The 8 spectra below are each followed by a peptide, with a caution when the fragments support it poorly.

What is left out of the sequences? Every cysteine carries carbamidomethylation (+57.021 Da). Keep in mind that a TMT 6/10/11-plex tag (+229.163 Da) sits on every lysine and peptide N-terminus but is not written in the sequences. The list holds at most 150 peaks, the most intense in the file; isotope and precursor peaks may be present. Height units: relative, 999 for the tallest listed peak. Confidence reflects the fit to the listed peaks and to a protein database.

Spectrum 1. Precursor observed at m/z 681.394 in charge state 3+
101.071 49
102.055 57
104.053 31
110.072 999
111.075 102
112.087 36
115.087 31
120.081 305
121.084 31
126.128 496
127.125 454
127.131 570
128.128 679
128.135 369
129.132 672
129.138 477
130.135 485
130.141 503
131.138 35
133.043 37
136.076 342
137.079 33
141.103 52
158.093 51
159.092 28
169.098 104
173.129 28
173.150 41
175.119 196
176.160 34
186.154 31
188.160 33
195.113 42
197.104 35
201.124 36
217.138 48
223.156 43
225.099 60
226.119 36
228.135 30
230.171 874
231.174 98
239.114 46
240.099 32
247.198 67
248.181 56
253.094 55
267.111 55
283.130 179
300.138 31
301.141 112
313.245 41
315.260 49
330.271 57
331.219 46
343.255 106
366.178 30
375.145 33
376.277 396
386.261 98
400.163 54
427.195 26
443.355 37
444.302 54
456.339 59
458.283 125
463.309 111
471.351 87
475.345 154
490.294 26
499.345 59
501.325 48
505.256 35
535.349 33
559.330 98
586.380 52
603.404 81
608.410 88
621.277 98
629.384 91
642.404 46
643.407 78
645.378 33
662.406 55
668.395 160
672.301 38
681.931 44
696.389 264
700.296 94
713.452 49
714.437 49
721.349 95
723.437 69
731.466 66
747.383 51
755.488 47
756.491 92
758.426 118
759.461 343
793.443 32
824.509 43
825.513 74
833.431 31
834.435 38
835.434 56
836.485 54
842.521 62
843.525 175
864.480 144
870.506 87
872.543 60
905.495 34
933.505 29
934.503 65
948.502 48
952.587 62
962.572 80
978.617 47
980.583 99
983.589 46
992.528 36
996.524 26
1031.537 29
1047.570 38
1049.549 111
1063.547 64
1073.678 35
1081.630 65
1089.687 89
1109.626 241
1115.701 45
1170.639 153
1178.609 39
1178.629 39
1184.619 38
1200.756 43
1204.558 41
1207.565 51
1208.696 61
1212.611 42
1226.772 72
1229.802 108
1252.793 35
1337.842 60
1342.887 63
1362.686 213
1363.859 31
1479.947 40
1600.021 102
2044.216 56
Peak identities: no ion series assigned
Plausible peptides: not identified
Observed mass: 2041.160 Da

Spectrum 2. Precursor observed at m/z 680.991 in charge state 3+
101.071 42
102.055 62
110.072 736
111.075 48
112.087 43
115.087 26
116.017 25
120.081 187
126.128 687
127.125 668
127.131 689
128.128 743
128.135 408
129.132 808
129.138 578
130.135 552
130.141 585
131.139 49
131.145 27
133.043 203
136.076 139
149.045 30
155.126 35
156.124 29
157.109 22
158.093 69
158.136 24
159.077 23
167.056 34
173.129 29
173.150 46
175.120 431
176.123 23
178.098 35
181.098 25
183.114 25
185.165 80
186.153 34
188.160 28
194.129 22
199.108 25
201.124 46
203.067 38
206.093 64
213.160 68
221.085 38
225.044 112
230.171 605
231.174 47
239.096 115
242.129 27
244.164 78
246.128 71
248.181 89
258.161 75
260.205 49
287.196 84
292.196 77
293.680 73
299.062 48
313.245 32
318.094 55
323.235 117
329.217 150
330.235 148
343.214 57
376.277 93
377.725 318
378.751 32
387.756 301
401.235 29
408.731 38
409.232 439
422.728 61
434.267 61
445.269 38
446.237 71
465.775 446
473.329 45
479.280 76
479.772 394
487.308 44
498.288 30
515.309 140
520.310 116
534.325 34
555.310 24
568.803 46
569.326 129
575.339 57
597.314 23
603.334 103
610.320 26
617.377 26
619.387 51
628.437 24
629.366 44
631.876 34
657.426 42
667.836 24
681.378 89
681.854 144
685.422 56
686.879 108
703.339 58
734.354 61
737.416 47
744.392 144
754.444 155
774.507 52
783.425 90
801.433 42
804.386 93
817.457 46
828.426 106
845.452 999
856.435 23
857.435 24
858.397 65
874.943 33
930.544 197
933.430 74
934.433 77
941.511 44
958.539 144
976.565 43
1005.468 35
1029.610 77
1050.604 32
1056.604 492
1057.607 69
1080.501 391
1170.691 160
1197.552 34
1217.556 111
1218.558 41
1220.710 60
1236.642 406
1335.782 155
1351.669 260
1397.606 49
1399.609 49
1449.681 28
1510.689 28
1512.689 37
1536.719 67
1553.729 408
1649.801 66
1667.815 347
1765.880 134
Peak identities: no ion series assigned
Plausible peptides: unassigned
Observed mass: 2039.951 Da

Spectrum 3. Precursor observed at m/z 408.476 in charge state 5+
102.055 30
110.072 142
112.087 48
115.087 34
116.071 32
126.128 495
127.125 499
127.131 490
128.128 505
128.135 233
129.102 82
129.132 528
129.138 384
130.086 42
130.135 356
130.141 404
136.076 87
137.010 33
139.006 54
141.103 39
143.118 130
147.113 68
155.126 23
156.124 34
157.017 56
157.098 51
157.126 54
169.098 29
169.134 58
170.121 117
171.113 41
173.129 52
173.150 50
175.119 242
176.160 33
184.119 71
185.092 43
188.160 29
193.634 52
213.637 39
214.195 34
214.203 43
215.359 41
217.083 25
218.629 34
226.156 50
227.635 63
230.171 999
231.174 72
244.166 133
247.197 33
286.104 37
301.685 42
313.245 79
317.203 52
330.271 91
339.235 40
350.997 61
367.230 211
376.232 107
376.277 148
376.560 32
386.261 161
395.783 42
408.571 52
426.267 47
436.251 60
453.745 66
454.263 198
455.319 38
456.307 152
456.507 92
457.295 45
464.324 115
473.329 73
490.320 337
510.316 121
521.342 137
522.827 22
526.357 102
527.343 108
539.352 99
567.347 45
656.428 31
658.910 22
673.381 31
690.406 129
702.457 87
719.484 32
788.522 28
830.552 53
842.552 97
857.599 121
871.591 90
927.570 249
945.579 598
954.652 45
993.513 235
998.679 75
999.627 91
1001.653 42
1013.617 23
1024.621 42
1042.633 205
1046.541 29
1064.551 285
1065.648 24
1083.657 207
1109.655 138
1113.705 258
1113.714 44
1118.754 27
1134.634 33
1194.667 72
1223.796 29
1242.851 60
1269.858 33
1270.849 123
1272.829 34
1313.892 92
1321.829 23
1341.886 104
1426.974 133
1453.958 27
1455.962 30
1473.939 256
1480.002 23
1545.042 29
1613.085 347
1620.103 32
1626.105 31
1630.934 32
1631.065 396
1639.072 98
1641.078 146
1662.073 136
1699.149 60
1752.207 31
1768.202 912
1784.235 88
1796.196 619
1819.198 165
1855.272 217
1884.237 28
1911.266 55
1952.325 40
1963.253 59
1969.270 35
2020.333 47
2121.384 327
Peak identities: no ion series assigned
Plausible peptides: unknown
Observed mass: 2037.344 Da

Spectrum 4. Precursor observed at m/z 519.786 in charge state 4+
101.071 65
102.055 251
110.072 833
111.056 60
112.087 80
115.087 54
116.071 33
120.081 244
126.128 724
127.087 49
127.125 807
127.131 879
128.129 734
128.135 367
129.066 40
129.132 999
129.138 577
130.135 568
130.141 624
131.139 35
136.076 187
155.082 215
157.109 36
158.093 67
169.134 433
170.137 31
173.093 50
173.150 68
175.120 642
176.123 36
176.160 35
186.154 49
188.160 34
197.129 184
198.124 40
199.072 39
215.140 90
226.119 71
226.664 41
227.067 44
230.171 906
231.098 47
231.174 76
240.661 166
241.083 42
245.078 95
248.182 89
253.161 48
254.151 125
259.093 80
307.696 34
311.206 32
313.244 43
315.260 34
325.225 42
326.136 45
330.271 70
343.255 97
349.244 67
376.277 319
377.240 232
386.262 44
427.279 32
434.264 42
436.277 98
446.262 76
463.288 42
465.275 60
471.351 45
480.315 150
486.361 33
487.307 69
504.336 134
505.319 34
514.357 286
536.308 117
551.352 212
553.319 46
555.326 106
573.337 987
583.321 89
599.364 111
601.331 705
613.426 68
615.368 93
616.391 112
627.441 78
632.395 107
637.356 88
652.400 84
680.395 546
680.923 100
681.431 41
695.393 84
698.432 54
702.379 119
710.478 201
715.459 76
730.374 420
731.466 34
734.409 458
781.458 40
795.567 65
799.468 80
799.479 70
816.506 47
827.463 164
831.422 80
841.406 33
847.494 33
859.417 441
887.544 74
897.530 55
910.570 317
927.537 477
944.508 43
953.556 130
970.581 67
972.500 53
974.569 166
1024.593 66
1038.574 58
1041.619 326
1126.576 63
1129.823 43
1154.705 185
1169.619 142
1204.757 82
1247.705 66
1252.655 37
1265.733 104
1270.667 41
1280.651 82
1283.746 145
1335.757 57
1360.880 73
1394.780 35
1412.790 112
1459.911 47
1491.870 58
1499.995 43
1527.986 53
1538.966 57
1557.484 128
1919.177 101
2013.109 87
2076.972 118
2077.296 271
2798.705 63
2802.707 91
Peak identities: no ion series assigned
Plausible peptides: unidentified
Observed mass: 2075.115 Da

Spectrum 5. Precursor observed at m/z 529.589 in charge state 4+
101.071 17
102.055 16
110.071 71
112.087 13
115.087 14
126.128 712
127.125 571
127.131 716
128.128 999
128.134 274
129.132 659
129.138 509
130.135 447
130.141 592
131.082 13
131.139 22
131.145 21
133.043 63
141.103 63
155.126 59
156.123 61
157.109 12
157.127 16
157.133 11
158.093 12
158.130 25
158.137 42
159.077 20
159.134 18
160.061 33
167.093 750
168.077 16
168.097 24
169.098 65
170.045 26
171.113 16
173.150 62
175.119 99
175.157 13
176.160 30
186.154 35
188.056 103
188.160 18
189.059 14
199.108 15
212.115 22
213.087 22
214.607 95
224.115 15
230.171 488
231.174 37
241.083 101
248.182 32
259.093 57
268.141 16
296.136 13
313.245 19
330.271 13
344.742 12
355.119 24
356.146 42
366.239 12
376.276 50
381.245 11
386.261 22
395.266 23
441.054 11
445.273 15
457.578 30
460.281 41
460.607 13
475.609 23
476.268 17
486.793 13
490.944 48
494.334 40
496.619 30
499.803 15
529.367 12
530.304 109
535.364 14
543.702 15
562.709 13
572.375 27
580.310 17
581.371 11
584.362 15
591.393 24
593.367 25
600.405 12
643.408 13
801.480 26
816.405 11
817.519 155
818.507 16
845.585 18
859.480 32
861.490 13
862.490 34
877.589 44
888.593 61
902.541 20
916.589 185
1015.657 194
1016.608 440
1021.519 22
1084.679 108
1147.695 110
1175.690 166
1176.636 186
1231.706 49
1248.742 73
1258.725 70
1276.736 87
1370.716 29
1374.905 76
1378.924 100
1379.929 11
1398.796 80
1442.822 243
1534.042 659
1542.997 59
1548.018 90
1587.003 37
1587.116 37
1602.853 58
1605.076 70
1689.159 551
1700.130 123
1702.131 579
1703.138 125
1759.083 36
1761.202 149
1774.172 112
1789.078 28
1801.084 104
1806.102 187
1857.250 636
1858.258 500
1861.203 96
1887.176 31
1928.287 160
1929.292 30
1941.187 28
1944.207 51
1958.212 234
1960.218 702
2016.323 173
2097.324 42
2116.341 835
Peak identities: no ion series assigned
Plausible peptides: none found
Observed mass: 2114.327 Da

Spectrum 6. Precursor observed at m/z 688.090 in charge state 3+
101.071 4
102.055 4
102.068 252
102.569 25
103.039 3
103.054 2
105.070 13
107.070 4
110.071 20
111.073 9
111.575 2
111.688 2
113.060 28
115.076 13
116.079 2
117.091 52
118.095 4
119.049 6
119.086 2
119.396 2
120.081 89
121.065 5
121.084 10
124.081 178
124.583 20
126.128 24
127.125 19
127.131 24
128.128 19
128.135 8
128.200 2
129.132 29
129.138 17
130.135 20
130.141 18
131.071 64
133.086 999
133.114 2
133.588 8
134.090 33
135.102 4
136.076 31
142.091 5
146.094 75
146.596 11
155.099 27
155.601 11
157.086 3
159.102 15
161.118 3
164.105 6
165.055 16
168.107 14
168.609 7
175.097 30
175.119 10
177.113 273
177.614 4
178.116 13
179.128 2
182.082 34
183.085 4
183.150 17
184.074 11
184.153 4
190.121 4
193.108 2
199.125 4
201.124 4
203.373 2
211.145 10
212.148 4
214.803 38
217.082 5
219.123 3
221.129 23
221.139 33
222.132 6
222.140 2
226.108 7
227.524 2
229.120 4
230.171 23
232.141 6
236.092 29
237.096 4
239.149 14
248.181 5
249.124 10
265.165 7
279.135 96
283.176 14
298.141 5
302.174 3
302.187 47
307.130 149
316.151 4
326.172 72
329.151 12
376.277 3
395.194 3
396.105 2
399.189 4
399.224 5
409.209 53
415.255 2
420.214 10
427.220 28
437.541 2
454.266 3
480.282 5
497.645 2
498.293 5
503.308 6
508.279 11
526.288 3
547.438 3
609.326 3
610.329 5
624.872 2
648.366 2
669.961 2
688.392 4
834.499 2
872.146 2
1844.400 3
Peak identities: no ion series assigned
Plausible peptides: unassigned
Observed mass: 2061.248 Da

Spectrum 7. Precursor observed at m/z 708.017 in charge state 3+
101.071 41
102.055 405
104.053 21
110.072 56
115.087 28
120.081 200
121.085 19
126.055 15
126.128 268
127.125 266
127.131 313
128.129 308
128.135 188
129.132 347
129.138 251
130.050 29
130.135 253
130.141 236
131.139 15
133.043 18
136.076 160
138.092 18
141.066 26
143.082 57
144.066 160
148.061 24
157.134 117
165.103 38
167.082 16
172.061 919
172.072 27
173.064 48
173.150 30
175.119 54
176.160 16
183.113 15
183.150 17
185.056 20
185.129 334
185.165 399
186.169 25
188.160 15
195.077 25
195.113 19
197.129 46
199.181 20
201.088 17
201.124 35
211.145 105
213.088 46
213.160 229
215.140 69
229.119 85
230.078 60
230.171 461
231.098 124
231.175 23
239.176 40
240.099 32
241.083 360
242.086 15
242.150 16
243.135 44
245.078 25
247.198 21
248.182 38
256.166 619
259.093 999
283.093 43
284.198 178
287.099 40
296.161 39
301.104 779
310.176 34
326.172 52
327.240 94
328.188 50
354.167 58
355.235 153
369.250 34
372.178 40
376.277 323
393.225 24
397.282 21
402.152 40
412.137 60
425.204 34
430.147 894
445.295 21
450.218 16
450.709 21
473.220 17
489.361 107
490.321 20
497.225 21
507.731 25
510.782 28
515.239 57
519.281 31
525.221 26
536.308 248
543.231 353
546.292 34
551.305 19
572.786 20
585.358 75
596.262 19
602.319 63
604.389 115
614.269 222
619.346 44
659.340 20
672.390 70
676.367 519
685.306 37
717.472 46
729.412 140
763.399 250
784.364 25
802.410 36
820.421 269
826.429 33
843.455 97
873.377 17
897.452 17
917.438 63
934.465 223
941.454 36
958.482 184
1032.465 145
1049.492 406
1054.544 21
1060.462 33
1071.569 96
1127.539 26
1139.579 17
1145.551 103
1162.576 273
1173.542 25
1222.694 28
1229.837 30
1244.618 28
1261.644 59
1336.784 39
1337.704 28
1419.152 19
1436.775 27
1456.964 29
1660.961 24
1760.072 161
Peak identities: no ion series assigned
Plausible peptides: no confident match
Observed mass: 2121.029 Da

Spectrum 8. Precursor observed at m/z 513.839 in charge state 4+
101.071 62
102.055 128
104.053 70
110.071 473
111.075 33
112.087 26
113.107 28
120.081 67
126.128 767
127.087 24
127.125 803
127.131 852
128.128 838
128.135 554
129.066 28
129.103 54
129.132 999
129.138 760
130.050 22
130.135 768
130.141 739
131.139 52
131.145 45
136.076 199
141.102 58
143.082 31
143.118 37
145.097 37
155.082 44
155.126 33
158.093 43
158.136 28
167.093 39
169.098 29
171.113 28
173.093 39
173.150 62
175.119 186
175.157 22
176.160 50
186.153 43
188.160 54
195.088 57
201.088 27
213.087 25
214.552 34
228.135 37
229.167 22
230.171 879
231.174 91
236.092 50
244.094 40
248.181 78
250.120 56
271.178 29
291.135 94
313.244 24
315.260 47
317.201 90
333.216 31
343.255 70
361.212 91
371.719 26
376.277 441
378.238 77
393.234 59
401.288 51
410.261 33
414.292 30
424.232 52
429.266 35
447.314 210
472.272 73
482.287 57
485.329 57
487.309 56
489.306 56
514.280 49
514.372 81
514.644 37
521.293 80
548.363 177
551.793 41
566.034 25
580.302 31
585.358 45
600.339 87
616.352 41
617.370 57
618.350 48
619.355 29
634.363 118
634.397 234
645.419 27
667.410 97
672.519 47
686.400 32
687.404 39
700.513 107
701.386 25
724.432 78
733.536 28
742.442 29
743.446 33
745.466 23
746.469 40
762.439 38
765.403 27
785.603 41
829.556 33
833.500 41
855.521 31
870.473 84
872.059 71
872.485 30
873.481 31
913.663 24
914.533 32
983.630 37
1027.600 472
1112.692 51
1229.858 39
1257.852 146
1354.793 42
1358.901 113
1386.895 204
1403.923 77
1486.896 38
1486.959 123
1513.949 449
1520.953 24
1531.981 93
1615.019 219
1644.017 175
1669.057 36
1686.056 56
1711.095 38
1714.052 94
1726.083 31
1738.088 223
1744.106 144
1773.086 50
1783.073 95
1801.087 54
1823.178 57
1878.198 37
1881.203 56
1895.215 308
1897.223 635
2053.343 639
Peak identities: 376.277 y1, 733.536 y2, 983.630 y4, 343.255 b1, 700.513 b2, 315.260 a1, 672.519 a2, 785.603 a3, 101.071 imm(Q), 136.076 imm(Y), 230.171 tag ion, 126.128 reporter, 127.125 reporter, 127.131 reporter, 128.128 reporter, 128.135 reporter, 129.132 reporter, 129.138 reporter, 130.135 reporter, 130.141 reporter, 131.139 reporter, 131.145 reporter, 231.174 tag ion M+1
Plausible peptides:
1. LKIQQSYKK - toss-up, 40%
Observed mass: 2051.327 Da

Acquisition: Source species: Homo sapiens. Enzyme used for proteolysis: trypsin. The measurements were made on Q Exactive HF-X. These are deconvoluted peaks, so an ion of higher charge, the precursor included, can appear at its 1+ m/z.